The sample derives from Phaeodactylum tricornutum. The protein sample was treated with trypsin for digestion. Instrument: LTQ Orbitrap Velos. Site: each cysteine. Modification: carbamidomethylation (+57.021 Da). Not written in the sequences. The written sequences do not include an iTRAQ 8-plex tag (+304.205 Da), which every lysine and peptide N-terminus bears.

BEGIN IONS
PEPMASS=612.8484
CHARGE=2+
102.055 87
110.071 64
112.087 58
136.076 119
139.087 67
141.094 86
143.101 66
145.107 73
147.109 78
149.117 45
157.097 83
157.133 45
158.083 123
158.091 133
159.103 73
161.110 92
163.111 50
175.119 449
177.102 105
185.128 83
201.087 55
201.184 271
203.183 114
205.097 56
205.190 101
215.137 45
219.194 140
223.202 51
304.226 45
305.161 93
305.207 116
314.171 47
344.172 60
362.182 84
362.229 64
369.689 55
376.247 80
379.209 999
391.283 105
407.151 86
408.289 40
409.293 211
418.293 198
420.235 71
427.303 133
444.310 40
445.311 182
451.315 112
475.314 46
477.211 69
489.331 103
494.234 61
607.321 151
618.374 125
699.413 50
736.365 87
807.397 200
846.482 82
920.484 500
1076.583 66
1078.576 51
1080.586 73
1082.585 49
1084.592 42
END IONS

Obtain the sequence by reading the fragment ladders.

The precursor m/z of 612.8484 at charge 2+ translates to a neutral mass of 1223.682 Da.

y ions in order from the C-terminus, measured from water plus a proton (19.018):
y1 175.119: +156.101 = R
y3 379.209: +204.090 = a gap, perhaps F + G
y4 494.234: +115.025 = D
y5 607.321: +113.087 = L/I
y6 736.365: +129.044 = E
y7 807.397: +71.032 = A
The last y ion falls 417.29 short of MH+, which corresponds to L/I with the terminal +304.21

In the b series, reading runs from the N-terminus and begins at a proton (1.007):
b1 418.293: +417.286 = L/I with the terminal +304.21
b2 489.331: +71.038 = A
b3 618.374: +129.043 = E
b5 846.482: +228.108 = a gap, perhaps D + L/I, or E + V, or M + P
Remaining mass between the last b ion and MH+ - H2O: 360.20 = an unresolved gap

The steps fix LAELD<gap 204.090>R, where a mass stands for residues that they leave open. I and L are not distinguished.

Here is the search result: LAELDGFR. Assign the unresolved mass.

204.090 = GF (calculated 204.090)
Whole peptide: calculated 1223.682 Da, measured 1223.682.

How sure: 99%
Assigned peaks: 102.055 -> imm(E) | 112.087 -> imm(R-NH3) | 158.091 -> y1-NH3 | 175.119 -> y1 | 305.161 -> y2-NH3 | 314.171 -> internal AEL | 362.182 -> y3-NH3 | 379.209 -> y3 | 418.293 -> b1 | 477.211 -> y4-NH3 | 489.331 -> b2 | 494.234 -> y4 | 607.321 -> y5 | 618.374 -> b3 | 736.365 -> y6 | 807.397 -> y7 | 846.482 -> b5